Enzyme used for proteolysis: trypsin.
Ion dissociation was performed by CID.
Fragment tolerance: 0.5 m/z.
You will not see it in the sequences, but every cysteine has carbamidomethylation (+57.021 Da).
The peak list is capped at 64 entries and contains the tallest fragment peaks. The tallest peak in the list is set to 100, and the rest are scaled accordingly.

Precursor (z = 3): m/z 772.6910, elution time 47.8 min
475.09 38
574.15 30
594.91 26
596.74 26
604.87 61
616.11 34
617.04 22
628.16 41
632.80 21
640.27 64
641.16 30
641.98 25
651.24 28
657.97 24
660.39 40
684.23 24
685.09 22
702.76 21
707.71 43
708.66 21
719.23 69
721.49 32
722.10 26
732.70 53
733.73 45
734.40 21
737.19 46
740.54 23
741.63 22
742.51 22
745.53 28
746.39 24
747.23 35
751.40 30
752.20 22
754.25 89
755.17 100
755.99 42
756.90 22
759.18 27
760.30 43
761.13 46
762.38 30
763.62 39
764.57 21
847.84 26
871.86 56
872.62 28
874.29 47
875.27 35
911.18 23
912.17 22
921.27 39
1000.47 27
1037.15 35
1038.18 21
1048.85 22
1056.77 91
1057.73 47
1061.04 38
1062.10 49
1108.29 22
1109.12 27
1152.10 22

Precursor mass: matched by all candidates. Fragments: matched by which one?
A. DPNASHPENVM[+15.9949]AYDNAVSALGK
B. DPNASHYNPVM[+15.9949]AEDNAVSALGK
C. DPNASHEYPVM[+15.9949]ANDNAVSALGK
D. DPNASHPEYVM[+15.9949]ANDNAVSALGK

Chosen: A (DPNASHPENVM[+15.9949]AYDNAVSALGK). b and y ions that find a matching peak: 18 for A, 11 for B, 11 for C and 12 for D.

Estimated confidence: confident
What each peak is:
| m/z | ion |
|---|---|
| 475.09 | y5 |
| 574.15 | y6 |
| 604.87 | b11 2+ |
| 628.16 | y12 2+ |
| 640.27 | b12 2+ or y18 3+ |
| 719.23 | b7 |
| 722.10 | b13 2+ |
| 759.18 | y8 |
| 847.84 | y16 2+ |
| 871.86 | b16 2+ |
| 874.29 | y9 |
| 921.27 | b17 2+ |
| 1000.47 | b19 2+ |
| 1037.15 | y10 |
| 1038.18 | y10 M+1 |
| 1056.77 | b20 2+ |
| 1108.29 | y11 |